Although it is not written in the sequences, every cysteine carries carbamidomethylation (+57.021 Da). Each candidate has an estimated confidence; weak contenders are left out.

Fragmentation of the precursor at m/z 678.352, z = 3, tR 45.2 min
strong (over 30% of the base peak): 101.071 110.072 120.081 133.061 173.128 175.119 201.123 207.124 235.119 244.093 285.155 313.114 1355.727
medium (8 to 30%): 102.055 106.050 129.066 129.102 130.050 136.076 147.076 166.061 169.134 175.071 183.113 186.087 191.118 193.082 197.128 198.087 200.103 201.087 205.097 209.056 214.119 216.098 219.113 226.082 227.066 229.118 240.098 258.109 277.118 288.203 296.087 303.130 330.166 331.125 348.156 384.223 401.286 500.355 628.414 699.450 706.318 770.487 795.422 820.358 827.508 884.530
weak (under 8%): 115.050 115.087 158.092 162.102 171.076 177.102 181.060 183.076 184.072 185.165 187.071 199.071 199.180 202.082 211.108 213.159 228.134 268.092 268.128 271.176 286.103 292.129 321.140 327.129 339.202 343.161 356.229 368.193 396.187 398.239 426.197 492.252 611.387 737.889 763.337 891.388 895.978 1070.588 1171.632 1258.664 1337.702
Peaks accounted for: 175.119 y1 +R, 288.203 y2 +I, 401.286 y3 +L, 500.355 y4 +V, 628.414 y5 +Q, 699.450 y6 +A, 770.487 y7 +A, 827.508 y8 +G, 884.530 y9 +G, 1070.588 y11 +GE, 1171.632 y12 +T, 1258.664 y13 +S, 1355.727 y14 +P, 795.422 y16++ +PH, 244.093 b2 +DQ, 331.125 b3 +S, 158.092 y1-NH3, 271.176 y2-NH3, 611.387 y5-NH3, 737.889 y15-H2O++, 226.082 b2-H2O, 227.066 b2-NH3, 313.114 b3-H2O, 426.197 b4-H2O, 216.098 a2, 303.130 a3, 186.087 GGA internal, 200.103 GAA internal, 343.161 PSTG internal, 101.071 Q immonium, 102.055 E immonium, 110.072 H immonium
Peptide call: DQSIPHPSTGEGGAAQVLIR 99%
Modified residues: none; Calculated mass: 2032.0338 Da; Bonds covered: 16 of 19; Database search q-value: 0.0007; Protein: Small ribosomal subunit protein uS5 (rpsE, Q31L23); Location: 93-112; Observed mass: 2032.034 Da; Order not fixed by the main ion series: D1-Q2, P5-H6, G10-E11

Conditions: Material from Synechococcus elongatus PCC 7942 = FACHB-805 was analysed. Digestion protease: trypsin. MS used: Q Exactive.